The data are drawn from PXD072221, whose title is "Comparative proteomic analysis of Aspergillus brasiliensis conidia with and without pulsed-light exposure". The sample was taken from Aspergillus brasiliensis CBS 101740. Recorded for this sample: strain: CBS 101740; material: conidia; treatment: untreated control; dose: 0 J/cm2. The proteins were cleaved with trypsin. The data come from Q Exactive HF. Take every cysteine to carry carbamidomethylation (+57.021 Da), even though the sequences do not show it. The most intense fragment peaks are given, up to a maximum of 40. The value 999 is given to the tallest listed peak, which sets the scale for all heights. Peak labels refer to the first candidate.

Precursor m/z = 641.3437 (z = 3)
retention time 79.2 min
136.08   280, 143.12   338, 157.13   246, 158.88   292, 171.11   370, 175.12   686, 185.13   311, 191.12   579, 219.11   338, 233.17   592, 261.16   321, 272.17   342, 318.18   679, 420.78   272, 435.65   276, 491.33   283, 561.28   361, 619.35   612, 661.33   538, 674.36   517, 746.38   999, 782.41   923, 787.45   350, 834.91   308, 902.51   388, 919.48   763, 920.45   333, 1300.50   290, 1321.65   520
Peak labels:
136.08 imm Y
143.12 a2
157.13 internal IA-CO
171.11 b2
175.12 y1
185.13 internal IA
233.17 internal FI-CO
261.16 internal FI
272.17 y2
318.18 b3
619.35 y5
661.33 y11++
746.38 y13++
782.41 y6
1321.65 y11
Assignment: LGFIAVDSSLHYFSIPR, 99%
Formula: C91H136N22O24 | Theoretical neutral mass: 1921.0098 Da | Matched intensity: 59% | Backbone bonds with an ion: 8 of 16 | Source protein: Protein transport protein SEC24 (ASPBRDRAFT_496933, A0A1L9UNV7) | Protein positions: 359-375 | Measured neutral mass: 1921.009 Da | Residues whose order the peaks leave open: L1-G2, A5-V6, D7-H11, F13-I15